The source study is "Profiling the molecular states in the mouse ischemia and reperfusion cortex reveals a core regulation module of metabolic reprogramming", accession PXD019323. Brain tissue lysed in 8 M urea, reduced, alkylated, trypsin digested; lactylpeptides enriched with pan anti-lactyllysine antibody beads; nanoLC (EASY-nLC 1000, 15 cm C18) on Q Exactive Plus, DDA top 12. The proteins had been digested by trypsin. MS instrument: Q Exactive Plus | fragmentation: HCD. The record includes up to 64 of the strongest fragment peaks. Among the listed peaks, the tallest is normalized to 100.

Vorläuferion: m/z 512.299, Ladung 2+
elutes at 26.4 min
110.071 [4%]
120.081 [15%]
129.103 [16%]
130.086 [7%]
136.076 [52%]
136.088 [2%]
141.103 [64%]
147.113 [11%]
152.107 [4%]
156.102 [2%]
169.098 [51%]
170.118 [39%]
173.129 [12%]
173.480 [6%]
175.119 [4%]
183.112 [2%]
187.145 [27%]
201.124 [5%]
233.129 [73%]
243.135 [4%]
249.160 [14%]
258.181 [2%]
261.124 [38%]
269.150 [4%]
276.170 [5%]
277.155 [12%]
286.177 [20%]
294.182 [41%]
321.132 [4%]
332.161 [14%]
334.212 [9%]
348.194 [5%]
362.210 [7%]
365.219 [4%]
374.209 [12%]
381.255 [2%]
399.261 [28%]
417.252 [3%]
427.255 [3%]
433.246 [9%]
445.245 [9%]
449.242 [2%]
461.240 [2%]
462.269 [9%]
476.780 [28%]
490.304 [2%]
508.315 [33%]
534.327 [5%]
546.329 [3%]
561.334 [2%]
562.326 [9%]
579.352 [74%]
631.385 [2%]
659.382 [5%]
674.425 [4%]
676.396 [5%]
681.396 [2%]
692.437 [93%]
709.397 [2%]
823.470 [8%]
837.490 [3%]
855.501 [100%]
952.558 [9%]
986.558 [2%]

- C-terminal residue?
  Lysine (K)

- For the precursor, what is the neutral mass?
  Neutral mass = 2 × (m/z − 1.00728) = 1022.583 Da.

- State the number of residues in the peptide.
  8 residues long.

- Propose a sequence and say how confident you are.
  #1 APYLAK(+86.04)FK	good

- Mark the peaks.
  immonium F at 120.08, y1-H2O+ at 129.10, y1-NH3+ at 130.09, immonium Y at 136.08, a2+ at 141.10, y1+ at 147.11, b2+ at 169.10, internal PY-CO at 233.13, internal AK(+86.04)-CO at 258.18, internal PY at 261.12, y2-H2O+ at 276.17, y2-NH3+ at 277.16, internal AK(+86.04) at 286.18, y2+ at 294.18, b3+ at 332.16, internal K(+86.04)F-CO at 334.21, internal YLA at 348.19, internal K(+86.04)F at 362.21, internal PYL at 374.21, internal LAK(+86.04) at 399.26, a4+ at 417.25, internal AK(+86.04)F at 433.25, b4+ at 445.25, y7++ at 476.78, y3-H2O+ at 490.30, y3+ at 508.32, internal LAK(+86.04)F at 546.33, y4-NH3+ at 562.33, y4+ at 579.35, internal PYLAK(+86.04) at 659.38, y5+ at 692.44, y6+ at 855.50, y7+ at 952.56

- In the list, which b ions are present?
  b2, b3 and b4.

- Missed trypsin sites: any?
  None were missed.

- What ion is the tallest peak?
  m/z 855.501 is labelled y6+, which refers to the last 6 residues (YLAKFK), charge 1+.